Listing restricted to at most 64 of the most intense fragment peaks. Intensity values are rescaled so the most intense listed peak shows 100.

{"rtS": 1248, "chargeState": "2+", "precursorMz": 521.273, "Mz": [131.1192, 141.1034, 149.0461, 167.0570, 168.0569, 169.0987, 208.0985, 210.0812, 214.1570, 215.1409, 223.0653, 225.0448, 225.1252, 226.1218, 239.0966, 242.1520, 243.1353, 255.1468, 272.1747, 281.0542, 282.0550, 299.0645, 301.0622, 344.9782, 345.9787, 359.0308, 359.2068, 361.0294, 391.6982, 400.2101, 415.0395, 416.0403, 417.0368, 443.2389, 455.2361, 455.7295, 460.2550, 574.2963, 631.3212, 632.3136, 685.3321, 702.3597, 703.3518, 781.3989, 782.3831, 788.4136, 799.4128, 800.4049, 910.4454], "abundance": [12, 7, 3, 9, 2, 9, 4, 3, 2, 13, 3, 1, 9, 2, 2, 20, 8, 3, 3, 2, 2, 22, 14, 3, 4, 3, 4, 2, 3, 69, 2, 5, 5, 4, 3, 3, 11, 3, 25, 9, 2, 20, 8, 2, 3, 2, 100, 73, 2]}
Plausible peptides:
#1 IQ(+0.98)PAGNTSPR, probability 95%
Mods: deamidation on Q2
Molecular formula: C43H72N14O16
Calculated monoisotopic mass: 1040.5251 Da
Explained intensity: 57%
Cleavages seen: 7 of 9
From protein: Casein kinase I isoform epsilon (CSNK1E, P49674)
Location: 356-365
Species: Homo sapiens
Measured neutral mass: 1040.531 Da
Stretches of unproven order: I1-Q2, P9-R10
Annotated peaks:
141.10  PA-CO internal
169.10  PA internal
215.14  a2
225.13  b2-H2O
226.12  PAG internal
243.14  b2
255.15  y2-NH3
272.17  y2
359.21  y3
391.70  y8-NH3++
400.21  y8++
455.73  y9-H2O++
460.26  y4
574.30  y5
631.32  y6
685.33  y7-NH3
702.36  y7
781.40  y8-H2O
782.38  y8-NH3
799.41  y8
910.45  y9-H2O

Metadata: The specimen is from Homo sapiens. Enzyme: trypsin. For these spectra the fragmentation method was HCD.